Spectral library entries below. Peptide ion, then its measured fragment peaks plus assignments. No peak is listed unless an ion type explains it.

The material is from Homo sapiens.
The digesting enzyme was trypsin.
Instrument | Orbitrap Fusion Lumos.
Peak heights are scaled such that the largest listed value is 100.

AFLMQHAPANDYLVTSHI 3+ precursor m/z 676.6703
191.117 100 a2
209.103 15 internal HA
219.112 55 b2
225.098 13 internal SH
251.102 29 internal DY-CO
269.160 45 y2
279.099 15 internal DY
326.145 9 internal TSH
332.197 21 b3
337.159 12 internal QHA
356.192 31 y3
397.165 12 internal MQH
398.169 16 internal PAND
425.216 10 internal VTSH
457.241 43 y4
468.203 18 internal MQHA
538.296 18 y5-H2O
556.309 64 y5
598.776 11 b11 2+
669.392 50 y6
728.353 20 b6
799.394 29 b7
832.448 12 y7
947.490 25 y8
967.483 10 b9
1196.549 23 b11
1212.594 9 y11-NH3
1229.619 32 y11
1359.604 9 b12
Conf.: 99%